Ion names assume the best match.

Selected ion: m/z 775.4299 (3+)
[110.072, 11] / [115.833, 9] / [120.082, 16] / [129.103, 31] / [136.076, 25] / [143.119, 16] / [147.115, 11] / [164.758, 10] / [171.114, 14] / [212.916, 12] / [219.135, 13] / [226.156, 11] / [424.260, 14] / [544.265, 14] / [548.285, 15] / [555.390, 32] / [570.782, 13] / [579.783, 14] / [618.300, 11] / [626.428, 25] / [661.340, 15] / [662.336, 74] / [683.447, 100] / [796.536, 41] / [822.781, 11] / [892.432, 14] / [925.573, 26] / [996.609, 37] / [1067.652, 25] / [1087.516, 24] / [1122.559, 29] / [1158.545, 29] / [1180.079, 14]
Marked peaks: 147.115 [y1] | 555.390 [y5] | 626.428 [y6] | 683.447 [y7] | 796.536 [y8] | 925.573 [y9] | 996.609 [y10] | 1067.652 [y11] | 1087.516 [b11] | 544.265 [b11++] | 1158.545 [b12] | 579.783 [b12++] | 129.103 [y1-H2O] | 570.782 [b12-H2O++] | 143.119 [int. AV-CO] | 171.114 [int. AV]
Interpretation: GKMVTSPDEAAAVAAEIGAPVVIK
Estimated confidence: fairly confident, 90%
Alternative assignments: none
Calculated monoisotopic mass: 2323.2457 Da
Precursor error: +9.5 ppm
Intensity explained: 60%
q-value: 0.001
Source protein: Succinate--CoA ligase [ADP-forming] subunit beta (sucC, A0A1M6BK30)
Protein positions: 22-45
Neutral mass: 2323.268 Da

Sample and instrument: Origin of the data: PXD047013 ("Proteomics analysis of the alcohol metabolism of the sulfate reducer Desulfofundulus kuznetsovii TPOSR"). This sample is of Desulfofundulus sp. TPOSR origin. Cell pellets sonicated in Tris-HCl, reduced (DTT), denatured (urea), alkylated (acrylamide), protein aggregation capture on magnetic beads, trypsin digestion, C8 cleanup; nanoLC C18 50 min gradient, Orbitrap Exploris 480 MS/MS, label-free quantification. Sample details: strain: TPOSR (DSM 110707); genome: GCF_011393055.1; material: cells; treatment: methanol (20 mM) as electron donor; time: mid-exponential phase. Proteins were cut into peptides with trypsin. The mass spectrometer used was Orbitrap Exploris 480, with HCD as the fragmentation method.